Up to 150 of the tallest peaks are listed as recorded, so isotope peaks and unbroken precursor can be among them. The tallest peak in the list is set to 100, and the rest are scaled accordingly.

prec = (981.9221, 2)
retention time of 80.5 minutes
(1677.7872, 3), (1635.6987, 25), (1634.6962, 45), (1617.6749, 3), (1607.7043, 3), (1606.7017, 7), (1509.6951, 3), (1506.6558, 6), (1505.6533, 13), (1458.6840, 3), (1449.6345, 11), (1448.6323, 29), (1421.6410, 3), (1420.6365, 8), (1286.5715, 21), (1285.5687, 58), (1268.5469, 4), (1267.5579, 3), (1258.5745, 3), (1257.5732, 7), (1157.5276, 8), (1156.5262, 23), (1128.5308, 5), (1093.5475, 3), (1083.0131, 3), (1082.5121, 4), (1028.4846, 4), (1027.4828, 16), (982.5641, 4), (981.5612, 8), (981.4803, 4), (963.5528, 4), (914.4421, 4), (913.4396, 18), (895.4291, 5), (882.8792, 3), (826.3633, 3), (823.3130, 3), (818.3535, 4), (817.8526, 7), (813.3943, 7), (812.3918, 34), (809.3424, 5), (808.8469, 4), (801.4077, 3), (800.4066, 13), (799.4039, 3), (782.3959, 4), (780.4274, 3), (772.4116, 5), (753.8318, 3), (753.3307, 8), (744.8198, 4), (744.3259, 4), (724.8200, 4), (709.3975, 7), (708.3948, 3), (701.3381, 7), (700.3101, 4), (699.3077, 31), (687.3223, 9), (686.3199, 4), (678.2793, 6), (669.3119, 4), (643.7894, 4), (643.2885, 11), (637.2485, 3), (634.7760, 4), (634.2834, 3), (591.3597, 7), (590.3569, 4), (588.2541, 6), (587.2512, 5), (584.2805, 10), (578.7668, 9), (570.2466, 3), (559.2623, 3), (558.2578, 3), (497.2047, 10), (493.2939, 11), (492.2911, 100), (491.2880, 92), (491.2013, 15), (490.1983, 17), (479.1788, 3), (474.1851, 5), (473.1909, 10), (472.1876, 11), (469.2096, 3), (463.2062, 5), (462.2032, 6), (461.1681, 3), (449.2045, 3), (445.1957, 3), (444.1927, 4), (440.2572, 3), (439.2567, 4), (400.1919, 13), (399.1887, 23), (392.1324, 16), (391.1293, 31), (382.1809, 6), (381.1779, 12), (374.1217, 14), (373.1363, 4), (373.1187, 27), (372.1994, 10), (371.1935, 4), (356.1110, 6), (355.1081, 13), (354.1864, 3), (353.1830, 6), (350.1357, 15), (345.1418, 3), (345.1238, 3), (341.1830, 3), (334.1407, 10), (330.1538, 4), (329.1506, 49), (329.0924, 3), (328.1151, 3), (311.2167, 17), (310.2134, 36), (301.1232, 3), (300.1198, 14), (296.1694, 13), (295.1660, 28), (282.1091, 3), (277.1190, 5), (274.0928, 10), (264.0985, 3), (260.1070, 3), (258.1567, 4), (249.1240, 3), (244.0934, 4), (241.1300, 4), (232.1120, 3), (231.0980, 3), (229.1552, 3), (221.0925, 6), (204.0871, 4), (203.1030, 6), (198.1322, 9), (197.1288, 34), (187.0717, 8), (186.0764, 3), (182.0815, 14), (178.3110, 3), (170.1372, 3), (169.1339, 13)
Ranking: {"TRNPDDITNEEYGEFY": "confident, 99%"}
Mass error: +0.9 ppm
Intensity explained: 43%
Backbone bonds with an ion: 13 of 15
Source protein: Heat shock protein HSP 90-alpha (HSP90AA1, P07900)
Position in protein: 298-313
Measured neutral mass: 1961.830 Da
Stretches of unproven order: T1-R2, P4-D5
Ion assignments:
m/z 182.08: y1
m/z 329.15: y2
m/z 678.28: y5
m/z 258.16: b2
m/z 372.20: b3
m/z 584.28: b5
m/z 699.31: b6
m/z 812.39: b7
m/z 913.44: b8
m/z 1027.48: b9
m/z 1156.53: b10
m/z 578.77: b10^2
m/z 1285.57: b11
m/z 643.29: b11^2
m/z 1448.63: b12
m/z 724.82: b12^2
m/z 1505.65: b13
m/z 753.33: b13^2
m/z 1634.70: b14
m/z 817.85: b14^2
m/z 497.20: y4-H2O
m/z 241.13: b2-NH3
m/z 895.43: b8-H2O
m/z 1267.56: b11-H2O
m/z 1268.55: b11-NH3
m/z 634.28: b11-H2O^2
m/z 634.78: b11-NH3^2
m/z 744.33: b13-H2O^2
m/z 744.82: b13-NH3^2
m/z 1617.67: b14-NH3
m/z 808.85: b14-H2O^2
m/z 809.34: b14-NH3^2
m/z 1128.53: a10
m/z 1257.57: a11
m/z 1420.64: a12
m/z 1606.70: a14
m/z 328.12: PDD internal
m/z 334.14: GEF internal
m/z 345.14: TNE internal
m/z 350.14: EYG internal
m/z 373.14: NEE internal
m/z 445.20: DDIT internal
m/z 474.19: TNEE internal
m/z 479.18: EEYG internal
m/z 330.15: y2 M+1
m/z 643.79: b11^2 M+1
m/z 700.31: b6 M+1
m/z 753.83: b13^2 M+1
m/z 813.39: b7 M+1
m/z 818.35: b14^2 M+1
m/z 914.44: b8 M+1
m/z 1028.48: b9 M+1
m/z 1157.53: b10 M+1
m/z 1258.57: a11 M+1
m/z 1286.57: b11 M+1
m/z 1421.64: a12 M+1
m/z 1449.63: b12 M+1
m/z 1506.66: b13 M+1
m/z 1607.70: a14 M+1
m/z 1635.70: b14 M+1

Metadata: organism=Homo sapiens. Recorded for this sample: method: Orbitrap Fusion Lumos, chymotrypsin digest, EThcD. Protein digestion was performed with chymotrypsin. How were the ions fragmented? By HCD.